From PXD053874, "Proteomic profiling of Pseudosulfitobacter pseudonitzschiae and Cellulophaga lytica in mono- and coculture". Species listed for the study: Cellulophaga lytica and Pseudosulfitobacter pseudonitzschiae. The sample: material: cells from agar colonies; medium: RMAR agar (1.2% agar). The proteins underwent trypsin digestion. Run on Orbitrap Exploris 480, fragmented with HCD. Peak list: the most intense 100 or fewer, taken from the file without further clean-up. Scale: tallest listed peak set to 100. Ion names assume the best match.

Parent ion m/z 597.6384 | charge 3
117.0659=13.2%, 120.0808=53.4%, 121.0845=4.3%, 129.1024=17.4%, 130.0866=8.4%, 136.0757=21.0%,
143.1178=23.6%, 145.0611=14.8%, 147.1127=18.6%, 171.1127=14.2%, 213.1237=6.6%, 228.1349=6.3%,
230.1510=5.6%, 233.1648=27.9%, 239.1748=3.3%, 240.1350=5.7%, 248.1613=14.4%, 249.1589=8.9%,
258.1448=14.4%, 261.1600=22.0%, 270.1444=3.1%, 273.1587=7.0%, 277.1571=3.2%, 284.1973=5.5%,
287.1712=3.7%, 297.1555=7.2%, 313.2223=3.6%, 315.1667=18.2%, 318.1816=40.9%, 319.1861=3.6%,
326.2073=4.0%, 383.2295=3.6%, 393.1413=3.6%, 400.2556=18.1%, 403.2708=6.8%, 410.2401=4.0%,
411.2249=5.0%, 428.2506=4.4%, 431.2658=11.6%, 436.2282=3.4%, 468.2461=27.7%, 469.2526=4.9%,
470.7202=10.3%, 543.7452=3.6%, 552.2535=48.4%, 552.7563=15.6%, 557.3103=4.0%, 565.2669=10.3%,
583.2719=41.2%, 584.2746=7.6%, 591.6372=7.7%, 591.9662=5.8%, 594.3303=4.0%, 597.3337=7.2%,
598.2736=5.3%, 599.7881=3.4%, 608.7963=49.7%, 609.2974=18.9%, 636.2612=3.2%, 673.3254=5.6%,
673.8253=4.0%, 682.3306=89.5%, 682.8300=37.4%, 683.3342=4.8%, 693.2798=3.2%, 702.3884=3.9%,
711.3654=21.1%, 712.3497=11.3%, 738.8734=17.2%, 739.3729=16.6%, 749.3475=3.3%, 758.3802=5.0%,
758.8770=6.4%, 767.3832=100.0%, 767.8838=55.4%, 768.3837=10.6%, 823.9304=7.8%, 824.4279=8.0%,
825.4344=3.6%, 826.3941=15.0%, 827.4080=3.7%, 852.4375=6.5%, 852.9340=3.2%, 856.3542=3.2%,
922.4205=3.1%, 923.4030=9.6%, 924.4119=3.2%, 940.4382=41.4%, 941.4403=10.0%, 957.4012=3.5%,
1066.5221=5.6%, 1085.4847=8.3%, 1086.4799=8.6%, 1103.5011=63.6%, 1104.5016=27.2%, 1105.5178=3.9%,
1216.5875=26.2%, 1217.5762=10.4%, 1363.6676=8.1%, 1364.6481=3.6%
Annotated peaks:
147.11 y1 +K
248.16 y2 +T
411.22 y3 +Y
468.25 y4 +G
583.27 y5 +N[Deamidated]
711.37 y6 +K
826.39 y7 +D
940.44 y8 +N
470.72 y8++
1103.50 y9 +Y
552.25 y9++
1216.59 y10 +L
608.80 y10++
682.33 y11++ +F
738.87 y12++ +L
767.38 y13++ +G
823.93 y14++ +L
852.44 y15++ +G
145.06 b2 +SG
258.14 b3 +L
315.17 b4 +G
428.25 b5 +L
129.10 y1-H2O
130.09 y1-NH3
565.27 y5-H2O
922.42 y8-H2O
923.40 y8-NH3
1085.48 y9-H2O
1086.48 y9-NH3
543.75 y9-NH3++
599.79 y10-H2O++
673.33 y11-H2O++
758.38 y13-H2O++
758.88 y13-NH3++
240.14 b3-H2O
297.16 b4-H2O
410.24 b5-H2O
557.31 b6-H2O
117.07 a2
230.15 a3
287.17 a4
400.26 a5
591.64 parent-H2O+++
143.12 GL-CO internal
171.11 GL internal
228.13 GLG internal
233.16 LF-CO internal
249.16 LY-CO internal
261.16 LF internal
277.16 LY internal
284.20 LGL internal
318.18 GLF internal
393.14 YND internal
431.27 LGLF internal
120.08 Imm-F
136.08 Imm-Y
121.08 Imm-F 13C
319.19 GLF internal 13C
469.25 y4 13C
552.76 y9++ 13C
584.27 y5 13C
591.97 parent-H2O+++ 13C
609.30 y10++ 13C
673.83 y11-H2O++ 13C
682.83 y11++ 13C
683.33 y11++ 13C2
739.37 y12++ 13C
767.88 y13++ 13C
768.38 y13++ 13C2
824.43 y14++ 13C
852.93 y15++ 13C
924.41 y8-NH3 13C
941.44 y8 13C
1104.50 y9 13C
Peptide candidates:
* SGLGLFLYNDKN[Deamidated]GYTK (high)
Modified residues: deamidation on N12
Formula: C82H123N19O26
Error: +2.6 ppm
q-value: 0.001
Source protein: Putative membrane protein (Celly_1318, F0RHA4)
Position in protein: 81-96
Organism: Cellulophaga lytica
Measured neutral mass: 1789.893 Da